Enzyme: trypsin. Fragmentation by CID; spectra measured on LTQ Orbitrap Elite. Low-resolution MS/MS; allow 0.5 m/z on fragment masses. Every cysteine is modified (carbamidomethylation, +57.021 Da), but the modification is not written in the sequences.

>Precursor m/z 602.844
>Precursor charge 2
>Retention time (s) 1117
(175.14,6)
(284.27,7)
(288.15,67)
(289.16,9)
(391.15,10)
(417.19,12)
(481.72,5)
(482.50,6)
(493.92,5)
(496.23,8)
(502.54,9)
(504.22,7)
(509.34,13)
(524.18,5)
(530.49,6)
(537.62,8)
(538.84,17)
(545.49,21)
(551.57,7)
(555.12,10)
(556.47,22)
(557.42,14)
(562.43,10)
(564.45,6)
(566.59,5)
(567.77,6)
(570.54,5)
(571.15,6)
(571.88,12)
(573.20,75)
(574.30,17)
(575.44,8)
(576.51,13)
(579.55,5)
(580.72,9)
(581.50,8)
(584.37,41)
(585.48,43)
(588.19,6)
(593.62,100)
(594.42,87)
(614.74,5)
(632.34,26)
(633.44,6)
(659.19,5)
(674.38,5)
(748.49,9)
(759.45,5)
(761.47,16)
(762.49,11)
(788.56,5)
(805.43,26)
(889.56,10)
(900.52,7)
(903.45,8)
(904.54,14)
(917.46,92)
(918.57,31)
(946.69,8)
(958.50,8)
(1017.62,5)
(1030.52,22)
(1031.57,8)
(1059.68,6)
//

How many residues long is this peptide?
Residue count: 10.

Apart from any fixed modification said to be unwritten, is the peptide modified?
Nope.

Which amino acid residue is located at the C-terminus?
Arginine (R).

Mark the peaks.
- y1, 175.14
- y2, 288.15
- y3, 417.19
- y9++, 538.84
- y4, 573.20
- y4 iso1, 574.30
- parent-H2O++, 593.62
- b6, 632.34
- b6 iso1, 633.44
- y6, 759.45
- b8-NH3, 900.52
- b8, 917.46
- b8 iso1, 918.57
- b9, 1030.52
- b9 iso1, 1031.57

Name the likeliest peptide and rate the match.
KLFGADREIR, probability 99%